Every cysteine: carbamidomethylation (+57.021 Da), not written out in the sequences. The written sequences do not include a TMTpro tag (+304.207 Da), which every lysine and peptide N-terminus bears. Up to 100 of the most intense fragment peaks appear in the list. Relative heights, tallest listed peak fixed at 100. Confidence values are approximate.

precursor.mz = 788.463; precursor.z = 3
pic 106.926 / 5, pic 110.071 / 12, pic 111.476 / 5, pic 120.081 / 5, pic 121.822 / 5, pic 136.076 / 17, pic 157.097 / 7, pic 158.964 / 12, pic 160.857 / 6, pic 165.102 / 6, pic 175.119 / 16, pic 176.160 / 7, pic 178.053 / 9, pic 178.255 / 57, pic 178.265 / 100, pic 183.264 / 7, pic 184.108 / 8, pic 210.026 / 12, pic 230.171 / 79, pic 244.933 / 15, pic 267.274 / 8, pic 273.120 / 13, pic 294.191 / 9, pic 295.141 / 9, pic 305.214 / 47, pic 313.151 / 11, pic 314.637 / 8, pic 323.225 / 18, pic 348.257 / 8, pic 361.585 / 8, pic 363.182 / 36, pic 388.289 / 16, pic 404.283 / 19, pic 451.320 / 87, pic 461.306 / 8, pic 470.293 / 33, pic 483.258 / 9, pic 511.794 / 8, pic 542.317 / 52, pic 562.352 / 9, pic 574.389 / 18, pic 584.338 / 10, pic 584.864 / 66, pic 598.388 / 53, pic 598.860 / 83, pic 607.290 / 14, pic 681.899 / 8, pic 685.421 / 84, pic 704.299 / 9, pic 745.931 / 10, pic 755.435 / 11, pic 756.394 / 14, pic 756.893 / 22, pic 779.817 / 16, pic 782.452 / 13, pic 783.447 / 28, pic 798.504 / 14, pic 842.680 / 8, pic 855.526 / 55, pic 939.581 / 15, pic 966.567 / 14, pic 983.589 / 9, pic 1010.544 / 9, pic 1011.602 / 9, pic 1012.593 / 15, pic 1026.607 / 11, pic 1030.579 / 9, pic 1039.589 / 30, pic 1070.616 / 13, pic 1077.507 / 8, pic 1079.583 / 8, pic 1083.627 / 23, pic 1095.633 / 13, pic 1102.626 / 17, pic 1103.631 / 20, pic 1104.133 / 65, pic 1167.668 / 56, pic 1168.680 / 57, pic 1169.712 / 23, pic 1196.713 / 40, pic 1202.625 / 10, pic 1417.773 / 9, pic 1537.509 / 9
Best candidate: SKDSGLPSQGLSFK
Estimated confidence: 99%
Modifications: only the fixed ones
Calculated mass: 2362.3678 Da
Matched intensity: 47%
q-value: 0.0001
Precursor neutral mass: 2362.367 Da
Order taken from the database: S1-D3
Fragment ions: 120.081 = F immonium; 273.120 = internal SQG; 295.141 = internal PSQ-H2O; 305.214 = tag ion; 313.151 = internal PSQ; 451.320 = y(1); 470.293 = b(3)^2+; 483.258 = internal PSQGL; 542.317 = b(5)^2+; 584.338 = y(8)^2+; 598.388 = y(2); 598.860 = b(6)^2+; 681.899 = b(8)-H2O^2+; 685.421 = y(3); 745.931 = b(9)-H2O^2+; 782.452 = prec-H2O^3+; 783.447 = b(10)^2+; 798.504 = y(4); 855.526 = y(5); 939.581 = b(3); 966.567 = y(6)-NH3; 983.589 = y(6); 1026.607 = b(4); 1070.616 = y(7); 1083.627 = b(5); 1167.668 = y(8); 1168.680 = y(8) iso1; 1196.713 = b(6)

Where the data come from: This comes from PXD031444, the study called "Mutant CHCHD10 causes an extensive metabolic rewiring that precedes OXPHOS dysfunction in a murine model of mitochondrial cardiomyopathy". The origin of the sample is Mus musculus. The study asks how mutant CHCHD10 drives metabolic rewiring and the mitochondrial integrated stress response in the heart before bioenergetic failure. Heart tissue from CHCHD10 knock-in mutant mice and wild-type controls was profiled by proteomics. The sample: material: heart. The protein sample was treated with trypsin for digestion. Fragment spectra were generated by HCD and measured on Orbitrap Fusion Lumos.